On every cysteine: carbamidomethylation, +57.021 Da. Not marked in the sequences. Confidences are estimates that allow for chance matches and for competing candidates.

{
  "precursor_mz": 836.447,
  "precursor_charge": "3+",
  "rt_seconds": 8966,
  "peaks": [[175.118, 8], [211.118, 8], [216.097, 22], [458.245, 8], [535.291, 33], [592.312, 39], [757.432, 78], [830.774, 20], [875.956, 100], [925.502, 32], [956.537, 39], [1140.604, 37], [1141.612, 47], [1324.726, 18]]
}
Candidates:
  AREATEAAIRNPLLEDVNLQGAR: 0.90
Modifications: none
Matched intensity: 76%
Cleavages seen: 6 of 22
Protein match: Cell division protein FtsZ (ftsZ, Q59692)
Residues: 237-259
Peak assignments:
b16^2+	875.956
y7	757.432
b11^2+	592.312
y21^2+	1140.604
b10^2+	535.291
b17^2+	925.502
parent-17^3+	830.774
y12	1324.726
b2-17	211.118
y1	175.118

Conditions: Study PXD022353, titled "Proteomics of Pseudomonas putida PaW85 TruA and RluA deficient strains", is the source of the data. The sample comes from Pseudomonas putida KT2440. The sample: strain: PaW85 (KT2440 isogenic); material: whole cells; genotype: rluA deletion; medium: M9 glucose + casamino acids; time: mid-log phase. The peptides come from proteins digested with trypsin. MS used: LTQ Orbitrap XL.